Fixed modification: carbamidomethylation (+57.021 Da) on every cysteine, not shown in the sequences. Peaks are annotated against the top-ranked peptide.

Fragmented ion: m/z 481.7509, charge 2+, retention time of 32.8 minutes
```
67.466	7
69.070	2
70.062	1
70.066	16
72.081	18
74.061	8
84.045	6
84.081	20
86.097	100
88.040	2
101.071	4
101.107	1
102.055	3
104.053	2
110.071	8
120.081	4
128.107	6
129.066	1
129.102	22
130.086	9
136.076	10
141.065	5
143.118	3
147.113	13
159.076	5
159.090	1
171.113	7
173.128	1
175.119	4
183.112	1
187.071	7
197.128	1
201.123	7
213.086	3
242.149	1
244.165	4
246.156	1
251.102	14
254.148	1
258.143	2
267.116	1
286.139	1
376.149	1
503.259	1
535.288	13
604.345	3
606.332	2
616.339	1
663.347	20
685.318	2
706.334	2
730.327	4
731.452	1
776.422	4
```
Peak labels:
ion	m/z
imm P	70.07
imm K-NH3	84.08
imm L/I	86.10
imm D	88.04
int(GA-CO)	101.07
imm K	101.11
imm F	120.08
int(GA)	129.07
y1-H2O	129.10
y1-NH3	130.09
int(IG-CO)	143.12
y1	147.11
a2	159.08
int(IG)	171.11
b2	187.07
int(IGA)	242.15
int(DIG)	286.14
y5	535.29
y6	606.33
y7	663.35
y8	776.42
Possible peptides:
1) ADIGAPSGFK (0.99)
PTMs: none
Calculated mass: 961.4869 Da
Mass error: +0.4 ppm
Intensity explained: 66%
Source protein: Actin nucleation-promoting factor WAS (WAS, P42768)
Residues: 236-245
Precursor neutral mass: 961.487 Da
Residues the ladder does not order: A1-D2, P6-F9

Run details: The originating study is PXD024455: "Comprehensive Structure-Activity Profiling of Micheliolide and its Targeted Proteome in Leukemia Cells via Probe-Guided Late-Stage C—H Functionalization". The biological source of the sample is Homo sapiens. Conditions of this sample: strain: M9-ENL1; material: cell lysate; extract: neutravidin pull-down with biotinylated micheliolide probe. Enzyme used for proteolysis: trypsin. Measured on Q Exactive Plus (HCD).